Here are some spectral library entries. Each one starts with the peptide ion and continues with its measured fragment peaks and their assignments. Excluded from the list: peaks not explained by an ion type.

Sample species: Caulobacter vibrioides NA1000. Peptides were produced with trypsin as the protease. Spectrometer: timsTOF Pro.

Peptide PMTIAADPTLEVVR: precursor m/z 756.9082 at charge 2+
201.105/19 [a2]
229.100/99 [b2]
312.137/123 [b3-H2O]
314.132/41 [int(DPT)]
330.146/331 [b3]
357.211/25 [int(TIAA)]
373.254/76 [y3]
415.237/119 [a4]
425.219/104 [b4-H2O]
443.231/195 [b4]
496.256/207 [b5-H2O]
502.295/31 [y4]
514.270/209 [b5]
567.294/116 [b6-H2O]
585.305/124 [b6]
682.319/46 [b7-H2O]
700.336/136 [b7]
716.429/34 [y6]
795.473/19 [y7-H2O]
813.481/616 [y7]
928.508/305 [y8]
999.544/355 [y9]
1011.525/38 [b10]
1070.583/369 [y10]
1284.715/239 [y12]
1415.758/28 [y13]
1512.810/999 [precursor]
Est. probability: 0.99

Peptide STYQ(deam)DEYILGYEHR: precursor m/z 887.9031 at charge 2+
312.176/184 [y2]
334.140/351 [b3-H2O]
408.143/177 [int(YQ(deam)D)]
481.194/125 [b4]
578.202/75 [b5-H2O]
596.220/368 [b5]
604.282/245 [y4]
661.304/905 [y5]
756.379/64 [y6-H2O]
774.388/999 [y6]
785.357/91 [y12-NH3^2]
793.860/226 [y12^2]
870.435/100 [y7-NH3]
1001.417/77 [b8]
1050.543/76 [y8]
1179.582/51 [y9]
Est. probability: 0.99

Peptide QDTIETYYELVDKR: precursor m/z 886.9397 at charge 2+
244.093/31 [b2]
303.213/136 [y2]
327.129/50 [b3-H2O]
328.116/22 [b3-NH3]
345.140/58 [b3]
418.243/46 [y3]
430.228/12 [a4]
440.212/36 [b4-H2O]
441.201/23 [b4-NH3]
458.226/37 [b4]
517.308/46 [y4]
569.259/27 [b5-H2O]
570.238/20 [b5-NH3]
587.271/50 [b5]
630.395/59 [y5]
658.331/17 [y10^2]
658.837/20 [y10^2+i]
670.308/29 [b6-H2O]
671.287/12 [b6-NH3]
688.311/12 [b6]
714.877/15 [y11^2]
759.436/59 [y6]
833.361/16 [b7-H2O]
851.370/11 [b7]
878.431/266 [precursor-NH3^2]
922.497/64 [y7]
1085.565/24 [y8]
1086.562/25 [y8+i]
1143.481/11 [b9]
1186.611/83 [y9]
1315.657/61 [y10]
1511.772/15 [y12-H2O]
1529.786/97 [y12]
1772.872/999 [precursor]
Est. probability: 0.99

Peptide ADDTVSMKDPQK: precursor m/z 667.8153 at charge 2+
258.143/23 [y2-NH3]
302.094/46 [b3]
372.224/356 [y3]
385.132/93 [b4-H2O]
403.148/121 [b4]
462.199/45 [int(SMKD)]
466.750/13 [y8^2]
469.243/30 [y4-H2O]
474.217/36 [a5]
484.204/38 [b5-H2O]
487.250/68 [y4]
502.216/20 [b5]
574.778/33 [y10^2]
589.239/21 [b6]
615.344/83 [y5]
746.382/54 [y6]
816.397/20 [y7-NH3]
833.420/236 [y7]
932.485/64 [y8]
946.400/17 [b9-NH3]
963.410/229 [b9]
1033.525/68 [y9]
1334.625/999 [precursor]
Est. probability: 0.99

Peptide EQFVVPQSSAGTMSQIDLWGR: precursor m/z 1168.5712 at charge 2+
258.104/19 [b2]
375.200/18 [int(QFV)]
387.165/71 [b3-H2O]
405.177/147 [b3]
418.221/26 [y3]
471.219/21 [int(PQSSA)]
486.235/86 [b4-H2O]
487.216/12 [b4-NH3]
504.245/230 [b4]
531.308/37 [y4]
575.318/69 [a5]
585.303/99 [b5-H2O]
603.314/352 [b5]
646.330/35 [y5]
759.413/45 [y6]
828.422/17 [b7]
915.454/18 [b8]
1002.490/19 [b9]
1040.026/25 [y19^2]
1105.548/14 [y9]
1334.647/14 [y12]
1733.828/152 [y16]
2079.044/59 [y19]
2336.126/999 [precursor]
Est. probability: 0.99

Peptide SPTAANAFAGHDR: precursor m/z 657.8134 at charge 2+
268.127/59 [b3-H2O]
286.141/34 [b3]
290.144/41 [y2]
339.164/166 [b4-H2O]
357.172/61 [b4]
400.218/43 [a5]
410.183/66 [y3-NH3]
410.204/181 [b5-H2O]
427.204/167 [y3]
428.222/53 [b5]
444.203/51 [y8^2]
484.224/271 [y4]
504.246/52 [b11-H2O^2]
525.220/64 [b6-NH3]
542.254/89 [b6]
555.271/42 [y5]
596.269/79 [b7-NH3]
613.293/233 [b7]
702.323/323 [y6]
773.375/179 [y7]
871.393/43 [b10-NH3]
887.405/349 [y8]
888.424/91 [b10]
958.448/99 [y9]
1029.484/31 [y10]
1130.528/34 [y11]
1314.618/999 [precursor]
Est. probability: 0.99